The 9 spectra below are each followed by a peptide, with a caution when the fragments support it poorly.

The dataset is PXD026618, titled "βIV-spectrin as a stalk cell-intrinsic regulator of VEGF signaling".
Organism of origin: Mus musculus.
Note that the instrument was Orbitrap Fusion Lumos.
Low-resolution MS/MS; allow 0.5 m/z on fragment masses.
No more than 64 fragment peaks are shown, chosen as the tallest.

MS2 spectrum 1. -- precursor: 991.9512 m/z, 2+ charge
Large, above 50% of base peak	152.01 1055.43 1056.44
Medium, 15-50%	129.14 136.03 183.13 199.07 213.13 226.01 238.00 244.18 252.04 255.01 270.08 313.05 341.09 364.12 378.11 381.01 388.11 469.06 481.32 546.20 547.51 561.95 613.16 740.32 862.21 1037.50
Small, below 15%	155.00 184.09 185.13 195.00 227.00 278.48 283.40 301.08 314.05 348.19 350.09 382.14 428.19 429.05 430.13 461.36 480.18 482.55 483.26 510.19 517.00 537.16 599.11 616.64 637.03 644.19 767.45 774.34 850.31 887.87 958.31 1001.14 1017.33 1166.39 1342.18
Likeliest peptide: none found

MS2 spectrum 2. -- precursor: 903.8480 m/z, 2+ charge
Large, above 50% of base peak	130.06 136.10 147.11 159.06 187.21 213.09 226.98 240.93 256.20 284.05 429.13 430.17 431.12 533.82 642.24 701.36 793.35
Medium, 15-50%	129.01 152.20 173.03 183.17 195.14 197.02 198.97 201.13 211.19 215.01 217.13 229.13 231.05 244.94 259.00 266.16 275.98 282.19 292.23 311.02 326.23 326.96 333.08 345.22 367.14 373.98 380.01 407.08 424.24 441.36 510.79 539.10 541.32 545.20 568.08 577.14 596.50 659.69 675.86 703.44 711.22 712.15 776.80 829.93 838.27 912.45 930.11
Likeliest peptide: EELS(+79.97)SGDSLS(+79.97)PDPWK
Estimated probability: 50%
Other possibilities: EELSS(+79.97)GDSLS(+79.97)PDPWK [25%]; EELSSGDS(+79.97)LS(+79.97)PDPWK [10%]; EELS(+79.97)SGDS(+79.97)LSPDPWK [5%]
Fragment ions, taking the likeliest candidate: 147.11 is y1, 333.08 is y2, 430.17 is y3, 545.20 is y4, 642.24 is y5, 259.00 is b2, 539.10 is b4, 711.22 is y6-98, 231.05 is a2, 159.06 is immonium W

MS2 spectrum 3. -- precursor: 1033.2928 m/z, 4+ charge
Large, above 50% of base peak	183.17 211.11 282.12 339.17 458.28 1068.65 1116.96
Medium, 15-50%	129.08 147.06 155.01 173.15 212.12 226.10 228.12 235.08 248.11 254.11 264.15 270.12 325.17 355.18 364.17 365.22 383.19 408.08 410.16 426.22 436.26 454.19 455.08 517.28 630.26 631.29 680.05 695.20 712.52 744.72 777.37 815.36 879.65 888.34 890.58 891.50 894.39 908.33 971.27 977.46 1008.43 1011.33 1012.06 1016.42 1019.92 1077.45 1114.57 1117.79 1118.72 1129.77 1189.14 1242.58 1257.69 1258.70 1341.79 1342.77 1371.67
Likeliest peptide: not identified

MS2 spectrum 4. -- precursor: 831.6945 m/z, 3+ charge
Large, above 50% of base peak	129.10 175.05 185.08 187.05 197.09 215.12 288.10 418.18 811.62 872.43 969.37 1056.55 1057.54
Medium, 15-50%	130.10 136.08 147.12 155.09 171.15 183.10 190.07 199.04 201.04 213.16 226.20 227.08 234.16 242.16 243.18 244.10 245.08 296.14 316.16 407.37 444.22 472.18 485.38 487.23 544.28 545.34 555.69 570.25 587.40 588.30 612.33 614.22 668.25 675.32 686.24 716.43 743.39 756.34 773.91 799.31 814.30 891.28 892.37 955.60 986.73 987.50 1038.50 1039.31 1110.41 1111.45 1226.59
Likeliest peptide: ITVEKDPDSALGIS(+79.97)DGETS(+79.97)PSSK
Estimated probability: 75%
Other possibilities: ITVEKDPDSALGIS(+79.97)DGETSPS(+79.97)SK [10%]; ITVEKDPDS(+79.97)ALGISDGETS(+79.97)PSSK [5%]
Fragment ions, taking the likeliest candidate: 147.12 is y1, 234.16 is y2, 418.18 is y4, 686.24 is y6, 872.43 is y8, 215.12 is b2, 1056.55 is b10, 1226.59 is b12, 811.62 is b15(2+), 129.10 is y1-18, 487.23 is y5-98, 588.30 is y6-98, 799.31 is precursor-98(3+), 1057.54 is b10 iso1

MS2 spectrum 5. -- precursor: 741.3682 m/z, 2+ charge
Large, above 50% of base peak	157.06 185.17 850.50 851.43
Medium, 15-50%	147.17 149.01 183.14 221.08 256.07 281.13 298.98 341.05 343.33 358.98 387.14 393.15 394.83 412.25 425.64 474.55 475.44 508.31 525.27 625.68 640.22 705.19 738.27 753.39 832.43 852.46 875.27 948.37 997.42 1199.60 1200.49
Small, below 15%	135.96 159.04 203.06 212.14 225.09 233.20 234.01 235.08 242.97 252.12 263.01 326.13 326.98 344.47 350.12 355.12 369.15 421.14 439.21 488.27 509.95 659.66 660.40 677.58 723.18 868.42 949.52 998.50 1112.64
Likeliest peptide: LASDFPLDLS(+79.97)PVK
Estimated probability: 99%
Matched intensity: 47% | Backbone bonds with an ion: 7 of 12
Fragment ions: 147.17 is y1, 343.33 is y3, 738.27 is y6, 851.43 is y7, 948.37 is y8, 185.17 is b2, 387.14 is b4, 412.25 is y4-98, 525.27 is y5-98, 753.39 is y7-98, 850.50 is y8-98, 1112.64 is y10-98, 1199.60 is y11-98, 369.15 is b4-18, 157.06 is a2, 640.22 is y6-98 or y11-18(2+), 852.46 is y7 iso1, 949.52 is y8 iso1, 1200.49 is y11-98 iso1

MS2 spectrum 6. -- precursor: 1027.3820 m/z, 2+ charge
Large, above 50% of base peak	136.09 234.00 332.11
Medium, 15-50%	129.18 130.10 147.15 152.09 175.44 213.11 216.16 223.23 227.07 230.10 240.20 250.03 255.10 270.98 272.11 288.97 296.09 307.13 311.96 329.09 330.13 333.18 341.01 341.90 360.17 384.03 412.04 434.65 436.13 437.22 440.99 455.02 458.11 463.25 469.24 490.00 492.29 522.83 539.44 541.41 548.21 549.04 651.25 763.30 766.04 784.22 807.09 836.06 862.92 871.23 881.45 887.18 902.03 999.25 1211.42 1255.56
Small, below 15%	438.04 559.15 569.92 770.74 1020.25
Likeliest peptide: RDS(+79.97)QS(+79.97)S(+79.97)NEFLTISDSK
Estimated probability: 40%
Other possibilities: RDS(+79.97)QS(+79.97)SNEFLT(+79.97)ISDSK [25%]; RDS(+79.97)QSS(+79.97)NEFLT(+79.97)ISDSK [25%]
Fragment ions, taking the likeliest candidate: 147.15 is y1, 234.00 is y2, 436.13 is y4, 763.30 is y7, 272.11 is b2, 130.10 is y1-17, 216.16 is y2-18, 332.11 is y3-17, 255.10 is b2-17, 341.01 is b3-98, 469.24 is b4-98, 129.18 is a1 or y1-18, 549.04 is b4-18 or y5, 437.22 is y4 iso1

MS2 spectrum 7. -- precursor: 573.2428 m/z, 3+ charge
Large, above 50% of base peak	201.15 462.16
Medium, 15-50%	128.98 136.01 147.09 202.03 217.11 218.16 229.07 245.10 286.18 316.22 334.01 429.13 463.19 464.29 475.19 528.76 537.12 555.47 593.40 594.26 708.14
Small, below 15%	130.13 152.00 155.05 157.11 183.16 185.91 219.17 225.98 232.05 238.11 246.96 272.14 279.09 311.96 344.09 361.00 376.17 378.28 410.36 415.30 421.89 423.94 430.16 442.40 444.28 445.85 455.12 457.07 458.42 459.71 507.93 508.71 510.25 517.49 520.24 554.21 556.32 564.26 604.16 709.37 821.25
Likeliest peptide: DLGQS(+79.97)NSDLDMPFAK
Estimated probability: 60%
Other possibilities: DLGQSNS(+79.97)DLDMPFAK [40%]
Fragment ions, taking the likeliest candidate: 147.09 is y1, 218.16 is y2, 462.16 is y4, 593.40 is y5, 708.14 is y6, 229.07 is b2, 286.18 is b3, 444.28 is y4-18, 201.15 is a2, 463.19 is y4 iso1

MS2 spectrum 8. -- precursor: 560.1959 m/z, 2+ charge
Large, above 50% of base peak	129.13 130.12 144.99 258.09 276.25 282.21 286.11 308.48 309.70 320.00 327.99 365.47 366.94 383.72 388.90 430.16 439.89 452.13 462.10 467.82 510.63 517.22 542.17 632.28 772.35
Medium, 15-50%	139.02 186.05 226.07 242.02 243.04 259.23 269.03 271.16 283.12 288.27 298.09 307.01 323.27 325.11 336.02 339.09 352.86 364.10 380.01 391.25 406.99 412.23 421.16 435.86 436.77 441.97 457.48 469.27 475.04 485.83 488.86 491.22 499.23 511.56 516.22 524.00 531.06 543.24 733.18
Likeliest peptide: SGSGTDGS(+79.97)DEK
Estimated probability: 75%
Other possibilities: SGSGT(+79.97)DGSDEK [15%]; SGS(+79.97)GTDGSDEK [5%]
Fragment ions, taking the likeliest candidate: 276.25 is y2, 391.25 is y3, 144.99 is b2, 632.28 is y6-98

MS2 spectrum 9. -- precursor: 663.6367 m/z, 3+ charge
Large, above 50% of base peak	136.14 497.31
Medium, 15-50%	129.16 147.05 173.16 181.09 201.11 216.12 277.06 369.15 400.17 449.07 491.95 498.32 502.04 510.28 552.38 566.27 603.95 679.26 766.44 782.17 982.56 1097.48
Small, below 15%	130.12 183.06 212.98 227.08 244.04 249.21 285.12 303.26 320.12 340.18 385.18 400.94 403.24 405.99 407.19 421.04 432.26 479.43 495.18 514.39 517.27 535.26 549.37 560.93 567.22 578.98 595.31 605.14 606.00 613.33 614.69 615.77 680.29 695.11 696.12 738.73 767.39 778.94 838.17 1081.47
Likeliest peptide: LSQSSYQDSESLS(+79.97)PPRK
Estimated probability: 98%
Matched intensity: 44% | Backbone bonds with an ion: 5 of 16
Fragment ions: 147.05 is y1, 303.26 is y2, 400.17 is y3, 497.31 is y4, 249.21 is y4(2+), 201.11 is b2, 129.16 is y1-18, 285.12 is y2-18, 566.27 is y5-98, 679.26 is y6-98, 766.44 is y7-98, 491.95 is y9-98(2+), 549.37 is y10-98(2+), 613.33 is y11-98(2+), 183.06 is b2-18, 173.16 is a2, 136.14 is immonium Y, 498.32 is y4 iso1, 567.22 is y5-98 iso1, 680.29 is y6-98 iso1, 767.39 is y7-98 iso1